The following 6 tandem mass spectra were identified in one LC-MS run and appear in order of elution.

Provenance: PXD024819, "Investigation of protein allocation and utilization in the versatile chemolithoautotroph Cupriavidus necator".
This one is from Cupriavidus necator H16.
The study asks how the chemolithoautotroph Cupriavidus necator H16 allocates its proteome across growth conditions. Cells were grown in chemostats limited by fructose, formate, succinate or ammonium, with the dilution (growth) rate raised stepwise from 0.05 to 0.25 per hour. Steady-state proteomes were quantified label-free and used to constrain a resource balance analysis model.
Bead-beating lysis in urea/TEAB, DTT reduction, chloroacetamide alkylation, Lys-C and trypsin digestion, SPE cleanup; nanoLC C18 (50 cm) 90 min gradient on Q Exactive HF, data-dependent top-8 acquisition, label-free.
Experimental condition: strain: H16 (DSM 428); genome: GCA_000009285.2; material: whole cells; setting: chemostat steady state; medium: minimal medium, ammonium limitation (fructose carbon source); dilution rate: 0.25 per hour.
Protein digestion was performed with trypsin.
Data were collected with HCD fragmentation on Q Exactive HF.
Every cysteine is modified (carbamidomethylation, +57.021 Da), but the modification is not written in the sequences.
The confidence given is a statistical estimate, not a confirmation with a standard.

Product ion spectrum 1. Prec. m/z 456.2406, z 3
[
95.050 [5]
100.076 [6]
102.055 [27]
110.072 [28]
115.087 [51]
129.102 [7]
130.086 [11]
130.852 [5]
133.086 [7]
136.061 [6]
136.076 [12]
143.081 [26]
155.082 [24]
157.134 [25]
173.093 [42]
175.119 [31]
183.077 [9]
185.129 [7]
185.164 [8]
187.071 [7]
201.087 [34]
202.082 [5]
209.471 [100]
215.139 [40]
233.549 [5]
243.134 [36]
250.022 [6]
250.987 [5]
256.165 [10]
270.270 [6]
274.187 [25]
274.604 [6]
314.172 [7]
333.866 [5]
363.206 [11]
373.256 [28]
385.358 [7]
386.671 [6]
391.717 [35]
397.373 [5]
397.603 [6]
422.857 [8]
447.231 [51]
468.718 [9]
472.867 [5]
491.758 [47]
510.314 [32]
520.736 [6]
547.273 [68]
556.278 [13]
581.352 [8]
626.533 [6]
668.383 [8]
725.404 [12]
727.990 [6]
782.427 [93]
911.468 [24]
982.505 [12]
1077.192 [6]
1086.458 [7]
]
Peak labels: [(175.12, "y1 +R"), (274.19, "y2 +V"), (373.26, "y3 +V"), (510.31, "y4 +H"), (581.35, "y5 +A"), (668.38, "y6 +S"), (725.40, "y7 +G"), (363.21, "y7(2+)"), (782.43, "y8 +G"), (391.72, "y8(2+)"), (911.47, "y9 +E"), (982.51, "y10 +A"), (491.76, "y10(2+)"), (556.28, "y11(2+) +E"), (143.08, "b2 +AA"), (256.17, "b3 +I"), (447.23, "y9-H2O(2+)"), (115.09, "a2"), (157.13, "int AI-CO"), (173.09, "int EA-CO"), (183.08, "int EA-H2O"), (185.13, "int AI"), (187.07, "int EG"), (201.09, "int EA"), (202.08, "int GGS"), (215.14, "int IE-CO"), (243.13, "int IE"), (314.17, "int AIE"), (102.06, "immonium E"), (110.07, "immonium H")]
Proposed sequence: AAIEAEGGSAHVVR
Estimated confidence: high
Theoretical neutral mass: 1365.7001 Da; Matched intensity: 68%; Bonds covered: 12 of 13; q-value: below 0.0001; Residues the ladder does not order: none

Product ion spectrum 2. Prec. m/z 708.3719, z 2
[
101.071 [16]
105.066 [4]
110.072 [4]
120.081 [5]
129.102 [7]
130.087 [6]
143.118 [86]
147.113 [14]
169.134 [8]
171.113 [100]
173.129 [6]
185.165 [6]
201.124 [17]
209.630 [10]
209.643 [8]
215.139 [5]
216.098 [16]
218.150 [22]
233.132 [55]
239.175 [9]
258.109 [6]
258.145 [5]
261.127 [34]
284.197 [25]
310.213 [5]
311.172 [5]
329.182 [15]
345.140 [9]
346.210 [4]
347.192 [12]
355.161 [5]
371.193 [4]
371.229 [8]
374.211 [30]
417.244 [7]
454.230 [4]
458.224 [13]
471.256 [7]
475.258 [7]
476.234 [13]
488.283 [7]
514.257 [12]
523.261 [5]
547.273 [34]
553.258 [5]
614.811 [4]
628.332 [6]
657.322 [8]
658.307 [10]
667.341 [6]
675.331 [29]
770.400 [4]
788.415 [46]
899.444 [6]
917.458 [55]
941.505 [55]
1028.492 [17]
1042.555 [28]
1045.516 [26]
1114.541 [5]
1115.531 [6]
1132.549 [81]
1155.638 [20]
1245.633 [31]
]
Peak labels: [(147.11, "y1 +K"), (218.15, "y2 +A"), (347.19, "y3 +E"), (476.23, "y4 +E"), (547.27, "y5 +A"), (675.33, "y6 +Q"), (788.42, "y7 +L"), (917.46, "y8 +E"), (1045.52, "y9 +Q"), (523.26, "y9(2+)"), (1132.55, "y10 +S"), (1245.63, "y11 +L"), (171.11, "b2 +AV"), (284.20, "b3 +L"), (371.23, "b4 +S"), (628.33, "b6 +QE"), (129.10, "y1-H2O"), (130.09, "y1-NH3"), (201.12, "y2-NH3"), (329.18, "y3-H2O"), (458.22, "y4-H2O"), (657.32, "y6-H2O"), (658.31, "y6-NH3"), (770.40, "y7-H2O"), (899.44, "y8-H2O"), (1028.49, "y9-NH3"), (514.26, "y9-H2O(2+)"), (1114.54, "y10-H2O"), (1115.53, "y10-NH3"), (614.81, "y11-NH3(2+)"), (143.12, "a2"), (216.10, "int SQ"), (258.11, "int QE"), (345.14, "int SQE"), (371.19, "int QEL"), (101.07, "immonium Q")]
Proposed sequence: AVLSQELQAEEAK
Estimated confidence: high
Theoretical neutral mass: 1414.7304 Da; Matched intensity: 68%; Bonds covered: 11 of 12; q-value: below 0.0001; Residues the ladder does not order: A1-V2
Likely also present: M(ox)ILTPEQVAAAQK, charge 2, m/z 708.38; its peaks: b2 261.13, y3 346.21, b3 374.21, y4 417.24, b4 475.26, y5 488.28, y9 941.51, y10 1042.56, y11 1155.64

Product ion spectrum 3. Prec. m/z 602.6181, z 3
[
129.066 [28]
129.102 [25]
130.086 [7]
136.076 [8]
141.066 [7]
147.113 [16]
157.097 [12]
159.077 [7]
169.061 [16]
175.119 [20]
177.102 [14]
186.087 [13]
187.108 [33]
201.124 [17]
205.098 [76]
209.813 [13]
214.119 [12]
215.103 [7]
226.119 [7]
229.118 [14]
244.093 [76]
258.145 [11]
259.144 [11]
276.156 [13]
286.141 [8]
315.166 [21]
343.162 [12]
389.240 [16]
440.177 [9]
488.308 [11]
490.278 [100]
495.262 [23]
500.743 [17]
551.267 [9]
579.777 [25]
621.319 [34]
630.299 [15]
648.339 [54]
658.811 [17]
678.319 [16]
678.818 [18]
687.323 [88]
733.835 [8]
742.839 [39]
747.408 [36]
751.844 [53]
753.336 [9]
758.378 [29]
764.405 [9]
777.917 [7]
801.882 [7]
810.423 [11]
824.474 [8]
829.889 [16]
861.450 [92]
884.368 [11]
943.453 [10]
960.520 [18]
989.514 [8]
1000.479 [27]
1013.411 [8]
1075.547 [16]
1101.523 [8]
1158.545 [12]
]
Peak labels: [(175.12, "y1 +R"), (490.28, "y4 +PFA"), (621.32, "y5 +M"), (758.38, "y6 +H"), (943.45, "y8 +GQ"), (1000.48, "y9 +G"), (500.74, "y9(2+)"), (1101.52, "y10 +T"), (551.27, "y10(2+)"), (1158.55, "y11 +G"), (579.78, "y11(2+)"), (630.30, "y12(2+) +T"), (658.81, "y13(2+) +G"), (687.32, "y14(2+) +G"), (751.84, "y15(2+) +E"), (829.89, "y17(2+) +GV"), (205.10, "b2 +FG"), (678.32, "y14-H2O(2+)"), (742.84, "y15-H2O(2+)"), (177.10, "a2"), (129.10, "int GV-CO"), (141.07, "int GT-H2O"), (157.10, "int GV"), (159.08, "int GT"), (186.09, "int GQ"), (201.12, "int VE-CO"), (229.12, "int VE"), (286.14, "int GVE"), (678.82, "y14-H2O(2+) isotope")]
Proposed sequence: FGVEGGTGTGGQHMPFAR
Estimated confidence: high
Theoretical neutral mass: 1804.8315 Da; Matched intensity: 54%; Bonds covered: 14 of 17; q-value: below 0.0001; Residues the ladder does not order: G11-Q12, P15-A17
Likely also present: GADVNVCVLEK, charge 2, m/z 602.31; its peaks: b2 129.07, y1 147.11, b3 244.09, y2 276.16, b4 343.16, y3 389.24, y4 488.31, y5 648.34, y6 747.41, y7 861.45, y8 960.52, y9 1075.55

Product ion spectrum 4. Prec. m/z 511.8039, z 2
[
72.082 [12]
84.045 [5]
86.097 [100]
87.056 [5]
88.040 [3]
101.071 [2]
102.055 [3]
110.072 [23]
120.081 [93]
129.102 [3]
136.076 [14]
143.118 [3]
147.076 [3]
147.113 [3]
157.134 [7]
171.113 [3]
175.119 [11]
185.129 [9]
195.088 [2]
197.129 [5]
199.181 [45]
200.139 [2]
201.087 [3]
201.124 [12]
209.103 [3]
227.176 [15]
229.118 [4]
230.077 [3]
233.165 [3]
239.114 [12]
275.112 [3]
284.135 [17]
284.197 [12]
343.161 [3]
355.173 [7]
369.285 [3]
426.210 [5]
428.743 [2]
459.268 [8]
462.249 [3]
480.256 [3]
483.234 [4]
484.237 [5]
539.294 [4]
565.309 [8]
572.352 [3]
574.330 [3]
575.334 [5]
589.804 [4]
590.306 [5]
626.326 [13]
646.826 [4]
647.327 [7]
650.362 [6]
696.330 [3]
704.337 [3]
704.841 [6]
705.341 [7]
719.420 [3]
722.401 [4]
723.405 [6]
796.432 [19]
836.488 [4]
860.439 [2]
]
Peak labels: [(147.08, "y1 +Q"), (284.14, "y2 +H"), (355.17, "y3 +A"), (426.21, "y4 +A"), (539.29, "y5 +L"), (626.33, "y6 +S"), (796.43, "y8 +GL"), (227.18, "b2 +LL"), (284.20, "b3 +G"), (199.18, "a2"), (143.12, "int LG-CO"), (157.13, "int LA-CO"), (171.11, "int LG"), (185.13, "int LA"), (201.12, "int LS"), (209.10, "int AH"), (84.05, "immonium Q-NH3"), (86.10, "immonium L/I"), (101.07, "immonium Q"), (110.07, "immonium H")]
Proposed sequence: LLGLSLAAHQ
Estimated confidence: high
Theoretical neutral mass: 1021.5920 Da; Matched intensity: 51%; Bonds covered: 8 of 9; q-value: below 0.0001; Residues the ladder does not order: none

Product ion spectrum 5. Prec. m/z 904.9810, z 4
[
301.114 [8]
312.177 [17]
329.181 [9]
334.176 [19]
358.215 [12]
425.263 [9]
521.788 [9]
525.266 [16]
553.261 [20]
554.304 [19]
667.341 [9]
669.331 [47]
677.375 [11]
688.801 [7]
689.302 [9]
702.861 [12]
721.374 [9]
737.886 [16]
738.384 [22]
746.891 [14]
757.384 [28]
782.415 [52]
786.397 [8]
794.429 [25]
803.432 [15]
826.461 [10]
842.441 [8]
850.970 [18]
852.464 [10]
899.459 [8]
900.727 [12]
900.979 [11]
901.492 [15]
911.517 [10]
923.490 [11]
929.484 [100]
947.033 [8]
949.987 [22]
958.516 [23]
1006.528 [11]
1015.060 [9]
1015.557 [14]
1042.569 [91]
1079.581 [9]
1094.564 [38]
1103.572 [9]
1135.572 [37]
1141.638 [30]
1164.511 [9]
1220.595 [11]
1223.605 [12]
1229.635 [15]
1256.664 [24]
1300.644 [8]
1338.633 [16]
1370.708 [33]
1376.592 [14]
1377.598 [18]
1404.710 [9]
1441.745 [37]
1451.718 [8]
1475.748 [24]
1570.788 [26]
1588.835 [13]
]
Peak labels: [(312.18, "y2 +HR"), (425.26, "y3 +I"), (554.30, "y4 +E"), (669.33, "y5 +D"), (782.42, "y6 +I"), (929.48, "y7 +F"), (1042.57, "y8 +L"), (521.79, "y8(2+)"), (1141.64, "y9 +V"), (1256.66, "y10 +D"), (1370.71, "y11 +N"), (1441.75, "y12 +A"), (721.37, "y12(2+)"), (1570.79, "y13 +E"), (842.44, "y14(2+) +L"), (899.46, "y15(2+) +N"), (949.99, "y16(2+) +T"), (1006.53, "y17(2+) +L"), (746.89, "b15(2+)"), (803.43, "b16(2+) +L"), (553.26, "b6-NH3"), (1220.60, "b12-NH3"), (667.34, "b13-NH3(2+)"), (1404.71, "b14-NH3"), (702.86, "b14-NH3(2+)"), (1475.75, "b15-NH3"), (737.89, "b15-H2O(2+)"), (738.38, "b15-NH3(2+)"), (1588.84, "b16-NH3"), (794.43, "b16-H2O(2+)"), (850.97, "b17-H2O(2+)"), (901.49, "b18-H2O(2+)"), (958.52, "b19-H2O(2+)"), (1015.06, "b20-H2O(2+)"), (1015.56, "b20-NH3(2+)"), (1079.58, "b21-H2O(2+)"), (1229.64, "b24-H2O(2+)"), (900.73, "precursor-NH3(4+)"), (301.11, "int AND"), (329.18, "int LTN"), (525.27, "int PGDLAA"), (900.98, "precursor-NH3(4+) isotope")]
Proposed sequence: QTSGPVLERPGDLAALLTNLEANDVLFIDEIHR
Estimated confidence: high
Theoretical neutral mass: 3615.8897 Da; Matched intensity: 74%; Bonds covered: 17 of 32; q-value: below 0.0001; Residues the ladder does not order: Q1-A15, H32-R33

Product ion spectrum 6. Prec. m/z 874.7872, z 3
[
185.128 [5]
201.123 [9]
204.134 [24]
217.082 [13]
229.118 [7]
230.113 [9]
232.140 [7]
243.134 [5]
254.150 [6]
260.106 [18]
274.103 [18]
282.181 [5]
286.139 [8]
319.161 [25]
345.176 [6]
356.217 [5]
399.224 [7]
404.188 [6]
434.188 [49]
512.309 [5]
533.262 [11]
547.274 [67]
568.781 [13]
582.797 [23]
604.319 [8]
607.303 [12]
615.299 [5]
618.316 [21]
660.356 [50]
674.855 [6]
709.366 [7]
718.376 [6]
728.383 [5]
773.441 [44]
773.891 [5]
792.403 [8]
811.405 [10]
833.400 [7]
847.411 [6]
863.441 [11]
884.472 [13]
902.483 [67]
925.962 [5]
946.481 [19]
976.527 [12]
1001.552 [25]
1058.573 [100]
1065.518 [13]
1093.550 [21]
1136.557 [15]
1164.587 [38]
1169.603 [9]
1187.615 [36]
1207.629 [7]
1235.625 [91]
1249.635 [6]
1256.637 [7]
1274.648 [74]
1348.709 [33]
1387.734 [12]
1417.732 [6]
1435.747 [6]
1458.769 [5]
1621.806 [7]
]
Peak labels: [(204.13, "y2 +GK"), (319.16, "y3 +D"), (434.19, "y4 +D"), (547.27, "y5 +L"), (660.36, "y6 +L"), (773.44, "y7 +L"), (902.48, "y8 +E"), (1001.55, "y9 +V"), (1058.57, "y10 +G"), (1187.62, "y11 +E"), (1274.65, "y12 +S"), (1387.73, "y13 +L"), (1458.77, "y14 +A"), (260.11, "b2 +VC"), (607.30, "b5 +LPH"), (833.40, "b7 +PE"), (946.48, "b8 +I"), (1093.55, "b9 +F"), (1164.59, "b10 +A"), (582.80, "b10(2+)"), (1235.63, "b11 +A"), (618.32, "b11(2+)"), (1348.71, "b12 +L"), (674.86, "b12(2+)"), (1435.75, "b13 +S"), (718.38, "b13(2+)"), (1621.81, "b15 +EG"), (811.41, "b15(2+)"), (884.47, "y8-H2O"), (1169.60, "y11-H2O"), (1256.64, "y12-H2O"), (1417.73, "b13-H2O"), (709.37, "b13-H2O(2+)"), (773.89, "b14-H2O(2+)"), (1207.63, "a11"), (185.13, "int AL"), (201.12, "int LS"), (217.08, "int SE"), (229.12, "int VE"), (243.13, "int EI"), (274.10, "int SEG"), (286.14, "int EGV"), (356.22, "int ELL"), (399.22, "int GVEL")]
Proposed sequence: VCLPHPEIFAALSEGVELLLDDGK
Estimated confidence: high
Theoretical neutral mass: 2621.3411 Da; Matched intensity: 86%; Bonds covered: 18 of 23; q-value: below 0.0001; Residues the ladder does not order: V1-C2, L3-H5, P6-E7, G23-K24